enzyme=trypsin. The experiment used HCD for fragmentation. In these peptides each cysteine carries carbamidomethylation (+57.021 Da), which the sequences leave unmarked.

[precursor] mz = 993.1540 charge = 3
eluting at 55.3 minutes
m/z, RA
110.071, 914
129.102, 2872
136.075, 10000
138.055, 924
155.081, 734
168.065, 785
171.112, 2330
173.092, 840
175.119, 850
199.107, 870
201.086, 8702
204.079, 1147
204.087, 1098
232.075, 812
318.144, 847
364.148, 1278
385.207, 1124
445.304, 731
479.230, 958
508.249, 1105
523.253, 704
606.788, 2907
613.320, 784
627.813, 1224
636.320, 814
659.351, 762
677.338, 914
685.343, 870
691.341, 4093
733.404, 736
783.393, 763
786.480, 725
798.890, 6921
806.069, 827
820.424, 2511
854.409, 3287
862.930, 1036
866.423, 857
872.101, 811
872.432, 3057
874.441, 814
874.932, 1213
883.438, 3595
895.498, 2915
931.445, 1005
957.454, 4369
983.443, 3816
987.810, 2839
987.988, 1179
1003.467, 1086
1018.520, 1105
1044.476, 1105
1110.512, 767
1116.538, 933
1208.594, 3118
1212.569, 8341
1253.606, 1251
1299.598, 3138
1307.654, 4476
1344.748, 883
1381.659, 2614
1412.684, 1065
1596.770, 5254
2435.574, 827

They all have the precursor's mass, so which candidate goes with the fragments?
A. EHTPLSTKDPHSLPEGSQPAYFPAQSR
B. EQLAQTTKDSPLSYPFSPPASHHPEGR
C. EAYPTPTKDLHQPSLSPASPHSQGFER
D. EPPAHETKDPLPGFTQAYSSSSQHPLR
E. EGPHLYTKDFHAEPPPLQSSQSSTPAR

Answer: C
b and y ions matched to peaks: 1 for A, 2 for B, 25 for C, 2 for D and 2 for E.

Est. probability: 98%
Labelled peaks:
136.08 immonium Y
201.09 b2
1212.57 y11
798.89 y15 2+
1596.77 y15
1307.65 y24 2+
957.45 y8
691.34 b12 2+
883.44 b16 2+
854.41 y16-NH3 2+
1299.60 y12
1208.59 y22 2+
606.79 y11 2+
1381.66 b12
171.11 int PT-CO
364.15 b3
1253.61 b11
874.93 b16-NH3 2+
987.99 y18 2+
385.21 int PSLS
508.25 y4
1044.48 y9
1003.47 b9
1412.68 y13
862.93 y16 2+
931.45 y17 2+
479.23 y8 2+
1116.54 b10
110.07 immonium H
199.11 int PT
175.12 y1
173.09 a2
874.44 b16-H2O 2+
872.10 y24 3+
783.39 b14 2+